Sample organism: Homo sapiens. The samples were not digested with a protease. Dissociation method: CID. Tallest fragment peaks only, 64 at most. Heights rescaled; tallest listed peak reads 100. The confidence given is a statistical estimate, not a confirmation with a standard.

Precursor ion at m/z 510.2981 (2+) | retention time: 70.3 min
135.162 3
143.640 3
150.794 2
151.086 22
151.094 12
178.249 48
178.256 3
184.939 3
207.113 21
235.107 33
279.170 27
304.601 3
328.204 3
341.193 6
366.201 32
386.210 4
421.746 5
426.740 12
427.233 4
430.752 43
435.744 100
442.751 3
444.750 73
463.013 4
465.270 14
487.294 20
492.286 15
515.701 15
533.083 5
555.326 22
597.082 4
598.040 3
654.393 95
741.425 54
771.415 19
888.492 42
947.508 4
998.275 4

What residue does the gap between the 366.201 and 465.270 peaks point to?
The observed gap, 99.069, agrees with the residue mass of valine (V), 99.068.

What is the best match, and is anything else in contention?
SPRTIVSFL, secure

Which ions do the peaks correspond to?
435.744 [b(8)-H2O^2], 654.393 [b(6)], 444.750 [b(8)^2], 741.425 [b(7)], 888.492 [b(8)], 235.107 [int. SF], 366.201 [y(3)], 279.170 [y(2)], 555.326 [b(5)], 207.113 [int. SF-CO], 465.270 [y(4)], 341.193 [b(3)]

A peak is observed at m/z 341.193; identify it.
m/z 341.193, ion b(3), the first 3 residues (SPR), charge 1+.

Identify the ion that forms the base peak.
m/z 435.744 is b(8)-H2O^2: the first 8 residues (SPRTIVSF), charge 2+ after loss of water.

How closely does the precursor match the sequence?
Referenced to the computed m/z of 510.2978, the error is +0.5 ppm.

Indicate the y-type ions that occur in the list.
y2, y3 and y4.